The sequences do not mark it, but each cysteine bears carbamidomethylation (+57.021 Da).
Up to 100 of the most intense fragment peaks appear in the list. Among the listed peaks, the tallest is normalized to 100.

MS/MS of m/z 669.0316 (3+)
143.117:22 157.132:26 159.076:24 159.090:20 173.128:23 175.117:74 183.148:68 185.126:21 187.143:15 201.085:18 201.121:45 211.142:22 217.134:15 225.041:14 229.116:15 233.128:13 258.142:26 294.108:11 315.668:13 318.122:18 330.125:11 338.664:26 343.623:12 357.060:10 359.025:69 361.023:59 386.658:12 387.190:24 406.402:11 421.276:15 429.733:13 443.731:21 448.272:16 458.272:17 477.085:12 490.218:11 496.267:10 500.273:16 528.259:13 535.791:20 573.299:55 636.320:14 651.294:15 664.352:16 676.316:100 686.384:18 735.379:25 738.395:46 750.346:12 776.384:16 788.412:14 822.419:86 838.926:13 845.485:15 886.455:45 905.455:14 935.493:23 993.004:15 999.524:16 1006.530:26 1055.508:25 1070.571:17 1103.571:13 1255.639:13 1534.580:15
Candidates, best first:
#1 YRPMQPILALSASESTIK	0.99
Modified residues: none | Molecular formula: C89H149N23O27S | Calculated monoisotopic mass: 2004.0714 Da | Intensity explained: 30% | Cleavages seen: 9 of 17 | Precursor neutral mass: 2004.073 Da | Residues whose order the peaks leave open: Y1-Q5, S13-E14, S15-K18
Peak assignments:
448.27  y(4)
664.35  y(6)
735.38  y(7)
822.42  y(8)
935.49  y(9)
1006.53  y(10)
676.32  b(5)
338.66  b(5)++
387.19  b(6)++
886.46  b(7)
443.73  b(7)++
999.52  b(8)
500.27  b(8)++
1070.57  b(9)
535.79  b(9)++

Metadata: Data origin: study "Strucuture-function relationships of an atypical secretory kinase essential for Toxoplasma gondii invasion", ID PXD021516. The sample originates from Toxoplasma gondii GT1. RON4 immunoprecipitate run into SDS-PAGE gel, in-gel trypsin digestion, nanoLC (Easy nLC 1000, C18) on Q Exactive Plus Orbitrap. The proteins were cleaved with trypsin. The instrument in this experiment was Q Exactive Plus.